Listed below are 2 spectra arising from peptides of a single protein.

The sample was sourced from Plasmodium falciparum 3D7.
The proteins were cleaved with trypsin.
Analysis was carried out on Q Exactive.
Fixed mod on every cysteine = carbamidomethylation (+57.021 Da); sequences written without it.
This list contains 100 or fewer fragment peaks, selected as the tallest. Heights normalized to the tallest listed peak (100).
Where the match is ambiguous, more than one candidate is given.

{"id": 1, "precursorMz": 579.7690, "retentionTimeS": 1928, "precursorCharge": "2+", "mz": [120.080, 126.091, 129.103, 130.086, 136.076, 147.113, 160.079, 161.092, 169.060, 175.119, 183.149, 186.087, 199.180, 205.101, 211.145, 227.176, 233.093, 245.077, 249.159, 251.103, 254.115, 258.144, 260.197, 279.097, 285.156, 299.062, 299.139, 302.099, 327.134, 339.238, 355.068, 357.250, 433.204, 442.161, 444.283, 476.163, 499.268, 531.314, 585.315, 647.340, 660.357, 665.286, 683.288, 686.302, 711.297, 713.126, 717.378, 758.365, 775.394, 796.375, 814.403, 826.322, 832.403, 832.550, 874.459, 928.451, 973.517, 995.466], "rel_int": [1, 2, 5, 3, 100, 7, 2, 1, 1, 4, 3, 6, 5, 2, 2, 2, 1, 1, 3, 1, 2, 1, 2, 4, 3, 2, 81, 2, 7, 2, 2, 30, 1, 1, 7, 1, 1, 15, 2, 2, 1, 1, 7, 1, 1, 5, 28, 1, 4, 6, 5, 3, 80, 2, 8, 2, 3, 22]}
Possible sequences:
1) YYN[+0.9840]GESSPLK 0.99
Peak assignments:
* 129.103 = y1-H2O
* 130.086 = y1-NH3
* 136.076 = immonium Y
* 147.113 = y1
* 183.149 = internal PL-CO
* 211.145 = internal PL
* 251.103 = internal YN[+0.9840]-CO
* 260.197 = y2
* 279.097 = internal YN[+0.9840]
* 299.139 = a2
* 302.099 = internal N[+0.9840]GE
* 327.134 = b2
* 339.238 = y3-H2O
* 357.250 = y3
* 442.161 = b3
* 444.283 = y4
* 531.314 = y5
* 660.357 = y6
* 717.378 = y7
* 832.403 = y8
* 995.466 = y9

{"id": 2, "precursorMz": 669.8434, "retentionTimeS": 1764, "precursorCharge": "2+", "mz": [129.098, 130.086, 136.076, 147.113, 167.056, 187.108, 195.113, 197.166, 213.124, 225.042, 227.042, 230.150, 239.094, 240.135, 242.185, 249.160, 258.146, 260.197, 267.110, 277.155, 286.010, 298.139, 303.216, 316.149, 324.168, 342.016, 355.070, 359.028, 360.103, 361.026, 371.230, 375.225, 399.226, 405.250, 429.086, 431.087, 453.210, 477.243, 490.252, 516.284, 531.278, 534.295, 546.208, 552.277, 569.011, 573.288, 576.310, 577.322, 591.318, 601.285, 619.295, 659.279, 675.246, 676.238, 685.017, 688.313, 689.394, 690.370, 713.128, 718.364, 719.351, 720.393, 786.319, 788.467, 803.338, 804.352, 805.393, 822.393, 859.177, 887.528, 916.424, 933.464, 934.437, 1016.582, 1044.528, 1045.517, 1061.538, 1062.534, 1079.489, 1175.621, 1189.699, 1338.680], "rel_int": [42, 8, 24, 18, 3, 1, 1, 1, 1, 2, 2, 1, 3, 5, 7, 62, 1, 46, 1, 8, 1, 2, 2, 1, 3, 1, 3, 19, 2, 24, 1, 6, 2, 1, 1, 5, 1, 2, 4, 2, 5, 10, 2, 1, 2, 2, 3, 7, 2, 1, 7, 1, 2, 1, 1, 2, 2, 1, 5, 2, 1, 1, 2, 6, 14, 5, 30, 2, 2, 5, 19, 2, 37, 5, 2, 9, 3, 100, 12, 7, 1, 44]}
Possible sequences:
1) YIKESVEN[+0.9840]DIK 0.99
Peak assignments:
* 130.086 = y1-NH3
* 136.076 = immonium Y
* 147.113 = y1
* 187.108 = internal SV
* 230.150 = internal KE-CO
* 240.135 = internal KE-H2O
* 242.185 = y2-H2O
* 249.160 = a2
* 258.146 = internal KE
* 260.197 = y2
* 277.155 = b2
* 298.139 = internal ESV-H2O
* 316.149 = internal ESV
* 360.103 = internal EN[+0.9840]D
* 371.230 = internal IKE
* 375.225 = y3
* 405.250 = b3
* 490.252 = y4
* 516.284 = b4-H2O
* 534.295 = b4
* 601.285 = y5-H2O
* 619.295 = y5
* 718.364 = y6
* 720.393 = b6
* 805.393 = y7
* 916.424 = y8-H2O
* 934.437 = y8
* 1044.528 = y9-H2O
* 1045.517 = y9-NH3
* 1062.534 = y9
* 1079.489 = b9
* 1175.621 = y10
* 1338.680 = parent

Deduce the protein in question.
Merozoite surface protein 1 (MSP1, Q8I0U8).